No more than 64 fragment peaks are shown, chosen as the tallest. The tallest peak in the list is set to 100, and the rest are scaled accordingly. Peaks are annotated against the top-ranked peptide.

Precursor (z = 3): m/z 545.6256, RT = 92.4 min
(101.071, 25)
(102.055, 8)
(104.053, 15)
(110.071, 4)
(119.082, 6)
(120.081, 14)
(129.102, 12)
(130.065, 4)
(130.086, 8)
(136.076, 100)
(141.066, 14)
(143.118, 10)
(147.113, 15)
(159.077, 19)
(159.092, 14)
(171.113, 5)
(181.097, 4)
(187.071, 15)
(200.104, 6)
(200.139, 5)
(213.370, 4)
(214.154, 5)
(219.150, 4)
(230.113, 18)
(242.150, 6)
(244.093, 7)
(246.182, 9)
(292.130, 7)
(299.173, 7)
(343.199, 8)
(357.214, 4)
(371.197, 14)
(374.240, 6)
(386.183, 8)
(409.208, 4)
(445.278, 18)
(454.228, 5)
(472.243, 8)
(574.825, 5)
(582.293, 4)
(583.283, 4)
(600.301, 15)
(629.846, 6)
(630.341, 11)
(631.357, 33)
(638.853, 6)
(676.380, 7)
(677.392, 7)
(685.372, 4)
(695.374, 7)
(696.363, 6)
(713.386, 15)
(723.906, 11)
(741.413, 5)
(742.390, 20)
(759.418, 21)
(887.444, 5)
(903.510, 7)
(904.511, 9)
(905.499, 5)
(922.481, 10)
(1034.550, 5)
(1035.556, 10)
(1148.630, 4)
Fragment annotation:
- 147.11: y1
- 246.18: y2
- 374.24: y3
- 445.28: y4
- 631.36: y5
- 759.42: y6
- 922.48: y7
- 1035.56: y8
- 230.11: b2
- 343.20: b3
- 472.24: b4
- 600.30: b5
- 713.39: b6
- 129.10: y1-H2O
- 130.09: y1-NH3
- 357.21: y3-NH3
- 742.39: y6-NH3
- 454.23: b4-H2O
- 582.29: b5-H2O
- 695.37: b6-H2O
- 696.36: b6-NH3
- 200.10: internal AQ
- 214.15: internal QL-CO
- 242.15: internal QL
- 292.13: internal YQ
- 299.17: internal AQV
- 371.20: internal QLE
- 386.18: internal QWA
- 101.07: Q immonium
- 102.06: E immonium
- 136.08: Y immonium
- 159.09: W immonium
Candidate peptides:
- TQLEQLYQWAQVK - almost certain
Elemental formula: C75H115N19O22; Precursor mass error: +5.2 ppm; Matched intensity: 66%; Bonds covered: 11 of 12; Source protein: Glutamate--cysteine ligase regulatory subunit (Gclm, O09172); Position in protein: 170-182; Precursor neutral mass: 1633.855 Da; Stretches of unproven order: T1-Q2

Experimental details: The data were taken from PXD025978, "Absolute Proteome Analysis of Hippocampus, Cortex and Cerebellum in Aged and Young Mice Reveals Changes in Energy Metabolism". The specimen is from Mus musculus. The sample: strain: C57BL/10J; extract: SDS lysate, MED FASP LysC and trypsin digest. Proteins were subjected to digestion with trypsin. For these measurements the instrument was Q Exactive HF and fragmentation was done by HCD.